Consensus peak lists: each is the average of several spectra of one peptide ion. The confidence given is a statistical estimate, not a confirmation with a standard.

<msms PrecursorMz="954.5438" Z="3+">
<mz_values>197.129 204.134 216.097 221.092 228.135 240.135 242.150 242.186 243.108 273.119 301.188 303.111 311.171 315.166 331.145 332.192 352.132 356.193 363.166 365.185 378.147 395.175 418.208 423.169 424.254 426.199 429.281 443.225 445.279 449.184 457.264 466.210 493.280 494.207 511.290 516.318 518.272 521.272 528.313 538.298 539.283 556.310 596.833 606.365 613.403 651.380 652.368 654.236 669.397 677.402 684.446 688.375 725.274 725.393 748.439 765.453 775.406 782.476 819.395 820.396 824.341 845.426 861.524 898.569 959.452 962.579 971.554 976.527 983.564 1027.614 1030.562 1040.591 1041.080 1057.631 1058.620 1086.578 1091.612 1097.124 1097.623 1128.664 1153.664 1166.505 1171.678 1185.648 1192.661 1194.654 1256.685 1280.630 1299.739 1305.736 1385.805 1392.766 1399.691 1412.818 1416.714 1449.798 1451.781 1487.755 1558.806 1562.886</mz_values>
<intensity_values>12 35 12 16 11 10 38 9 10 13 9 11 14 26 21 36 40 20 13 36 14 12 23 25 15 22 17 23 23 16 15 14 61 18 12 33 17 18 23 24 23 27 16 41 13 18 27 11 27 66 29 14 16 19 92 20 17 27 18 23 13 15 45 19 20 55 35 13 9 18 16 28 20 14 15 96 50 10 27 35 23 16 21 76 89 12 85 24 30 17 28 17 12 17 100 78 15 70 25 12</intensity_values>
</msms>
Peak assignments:
y7	748.439
y11	1192.661
y14	1449.798
y6	677.402
y4	493.280
y9	962.579
y10	1091.612
y8	861.524
y5	606.365
b3	242.150
y3	365.185
y11-CH4SO	1128.664
b12	1299.739
y7-CH4SO	684.446
y14-CH4SO	1385.805
y19 2+	1040.591
b7-NH3	652.368
b7	669.397
b8	782.476
b6	556.310
internal-NSI	315.166
b6-H2O	538.298
y21 2+	1153.664
b5	443.225
a6	528.313
b6-NH3	539.283
b5-NH3	426.199
b11	1171.678
b4	356.193
b8-NH3	765.453
y19 2+ iso1	1041.080
y14 2+	725.393
y9-CH4SO	898.569
b7-H2O	651.380
y10-CH4SO	1027.614
b13	1412.818
y4-CH4SO	429.281
internal-KFNQ	518.272
y13	1392.766
y12	1305.736
y11 2+	596.833
b10 iso1	1058.620
y13-NH3 2+	688.375
b10	1057.631
y18 2+	976.527
internal-ANS	273.119
y6-CH4SO	613.403
y15	1562.886
internal-NQ	243.108
y20 2+	1097.124
internal-IK	242.186
y3-CH4SO	301.188
Assignment: GIANSILIKFNQIGSLTETLAAIKM[+15.9949]AK
Probability correct: 0.99
Competing matches: none
Formula: C128H221N33O38S
Matched intensity: 54%
Bonds covered: 22 of 26
Protein: Enolase (eno, P0A6P9)
Species: Escherichia coli

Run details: The sample was taken from Escherichia coli. Peptide fragmentation: HCD.